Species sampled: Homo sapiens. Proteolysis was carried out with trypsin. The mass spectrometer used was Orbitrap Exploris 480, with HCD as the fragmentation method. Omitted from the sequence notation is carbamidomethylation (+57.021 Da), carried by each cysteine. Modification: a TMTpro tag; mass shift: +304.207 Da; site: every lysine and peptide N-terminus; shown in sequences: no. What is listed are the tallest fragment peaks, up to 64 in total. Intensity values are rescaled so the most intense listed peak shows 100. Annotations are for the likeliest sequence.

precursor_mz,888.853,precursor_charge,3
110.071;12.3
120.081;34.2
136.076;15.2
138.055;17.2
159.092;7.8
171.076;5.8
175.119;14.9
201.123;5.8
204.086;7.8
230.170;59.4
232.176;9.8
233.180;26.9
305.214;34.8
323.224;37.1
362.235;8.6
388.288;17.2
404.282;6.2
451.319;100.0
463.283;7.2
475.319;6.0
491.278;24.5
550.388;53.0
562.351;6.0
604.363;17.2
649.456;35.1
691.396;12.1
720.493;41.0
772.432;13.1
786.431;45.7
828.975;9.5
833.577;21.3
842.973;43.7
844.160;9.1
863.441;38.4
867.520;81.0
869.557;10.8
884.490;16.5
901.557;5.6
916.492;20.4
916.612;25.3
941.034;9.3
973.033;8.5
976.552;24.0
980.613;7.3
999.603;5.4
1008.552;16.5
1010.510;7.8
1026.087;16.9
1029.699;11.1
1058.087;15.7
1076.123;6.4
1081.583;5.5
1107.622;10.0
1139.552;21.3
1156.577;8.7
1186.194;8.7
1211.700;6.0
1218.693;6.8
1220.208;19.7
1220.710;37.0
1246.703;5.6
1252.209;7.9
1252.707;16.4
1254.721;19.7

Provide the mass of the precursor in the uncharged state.
2663.537 Da [(m/z − 1.00728) × 3].

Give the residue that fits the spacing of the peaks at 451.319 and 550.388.
The observed gap, 99.069, agrees with the residue mass of valine (V), 99.068.

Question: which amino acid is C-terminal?
It is lysine (K).

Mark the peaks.
y1+ (451.32); y2+ (550.39); y3+ (649.46); y4+ (720.49); y5+ (833.58); y6+ (980.61); y10++ (901.56); b1+ (362.24); b2+ (491.28); b3+ (604.36); b4+ (691.40); b6+ (863.44); b7+ (1010.51); b8+ (1139.55); b9++ (786.43); b10++ (842.97); b11++ (916.49); b12++ (973.03); b13++ (1008.55); b14++ (1058.09); b15++ (1107.62); y6-CH4SO+ (916.61); y7-CH4SO+ (1029.70); y10-CH4SO++ (869.56); a2+ (463.28); precursor-CH4SO+++ (867.52); int(LS) (201.12); int(EK) (562.35); imm(F) (120.08); intact tag (305.21)

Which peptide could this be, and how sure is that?
GELSGDFEKLM[+15.9949]LAVVK, almost certain